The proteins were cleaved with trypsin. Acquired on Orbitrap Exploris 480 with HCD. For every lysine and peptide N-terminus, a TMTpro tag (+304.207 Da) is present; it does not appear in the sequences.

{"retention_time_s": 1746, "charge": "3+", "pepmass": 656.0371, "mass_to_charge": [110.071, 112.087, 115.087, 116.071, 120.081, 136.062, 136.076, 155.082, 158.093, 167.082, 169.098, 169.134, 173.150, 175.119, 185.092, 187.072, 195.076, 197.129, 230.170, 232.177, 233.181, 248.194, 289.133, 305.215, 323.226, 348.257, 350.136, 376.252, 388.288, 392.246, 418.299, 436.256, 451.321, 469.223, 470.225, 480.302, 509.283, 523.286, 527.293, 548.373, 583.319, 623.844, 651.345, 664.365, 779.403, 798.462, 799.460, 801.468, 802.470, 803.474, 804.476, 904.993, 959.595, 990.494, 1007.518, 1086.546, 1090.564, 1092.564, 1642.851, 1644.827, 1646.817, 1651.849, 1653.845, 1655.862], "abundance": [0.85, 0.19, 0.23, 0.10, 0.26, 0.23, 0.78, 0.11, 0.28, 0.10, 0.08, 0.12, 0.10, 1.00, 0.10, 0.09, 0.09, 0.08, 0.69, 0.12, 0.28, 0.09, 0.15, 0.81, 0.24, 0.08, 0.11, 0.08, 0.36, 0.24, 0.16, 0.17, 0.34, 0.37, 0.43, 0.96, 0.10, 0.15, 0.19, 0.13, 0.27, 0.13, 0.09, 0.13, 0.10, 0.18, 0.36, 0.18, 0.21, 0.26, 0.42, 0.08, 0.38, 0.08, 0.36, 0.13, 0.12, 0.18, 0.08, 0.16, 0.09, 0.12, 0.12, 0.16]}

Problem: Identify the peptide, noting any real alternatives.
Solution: SMQQLDPSPARK
Chance of being right: 99%

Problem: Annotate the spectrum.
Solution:
- y1, 451.321
- y6, 959.595
- y6++, 480.302
- b1, 392.246
- b2, 523.286
- b3, 651.345
- b4, 779.403
- b6, 1007.518
- b6-NH3, 990.494
- immonium R-NH3, 112.087
- cleaved tag, 305.215